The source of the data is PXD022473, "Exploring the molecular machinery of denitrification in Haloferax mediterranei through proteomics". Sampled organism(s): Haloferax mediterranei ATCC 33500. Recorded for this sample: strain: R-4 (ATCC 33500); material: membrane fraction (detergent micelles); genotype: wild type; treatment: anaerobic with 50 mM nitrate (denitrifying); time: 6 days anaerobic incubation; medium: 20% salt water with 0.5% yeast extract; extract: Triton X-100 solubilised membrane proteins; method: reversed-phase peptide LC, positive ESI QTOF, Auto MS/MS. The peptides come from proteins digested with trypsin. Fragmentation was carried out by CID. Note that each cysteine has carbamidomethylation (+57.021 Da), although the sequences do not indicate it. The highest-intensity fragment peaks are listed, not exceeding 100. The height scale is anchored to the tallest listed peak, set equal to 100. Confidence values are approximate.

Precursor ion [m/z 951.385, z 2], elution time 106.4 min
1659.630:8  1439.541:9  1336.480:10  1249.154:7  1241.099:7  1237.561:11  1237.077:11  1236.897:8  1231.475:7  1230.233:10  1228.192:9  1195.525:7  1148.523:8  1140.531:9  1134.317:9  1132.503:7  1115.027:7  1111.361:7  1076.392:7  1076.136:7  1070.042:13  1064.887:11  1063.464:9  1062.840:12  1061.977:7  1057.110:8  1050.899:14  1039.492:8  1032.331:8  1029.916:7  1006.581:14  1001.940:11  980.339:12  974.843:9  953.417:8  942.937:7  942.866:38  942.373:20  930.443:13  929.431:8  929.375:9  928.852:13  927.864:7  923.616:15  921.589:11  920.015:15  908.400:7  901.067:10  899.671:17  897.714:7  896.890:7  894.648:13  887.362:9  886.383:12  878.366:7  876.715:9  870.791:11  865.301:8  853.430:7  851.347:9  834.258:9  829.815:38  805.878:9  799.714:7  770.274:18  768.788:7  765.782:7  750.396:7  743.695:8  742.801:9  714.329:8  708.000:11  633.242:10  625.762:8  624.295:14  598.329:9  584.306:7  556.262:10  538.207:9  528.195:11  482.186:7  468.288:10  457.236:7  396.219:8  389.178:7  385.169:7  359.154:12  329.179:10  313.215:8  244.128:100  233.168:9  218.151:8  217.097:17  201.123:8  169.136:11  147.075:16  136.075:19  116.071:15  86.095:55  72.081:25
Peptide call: SDIFSQLMDYAGYEPQ, carrying a calcium ion in place of two protons (+37.947 Da) at an undetermined site (prob. 40%); something else (prob. 60%)
Precursor neutral mass: 1900.755 Da
What each peak is: 244.128 = y2, 86.095 = immonium L/I, 942.866 = precursor-NH3²⁺, 942.373 = precursor-H2O²⁺, 136.075 = immonium Y, 147.075 = y1, 980.339 = y8, 329.179 = internal SQL, 1439.541 = y12, 865.301 = y7, 1111.361 = y9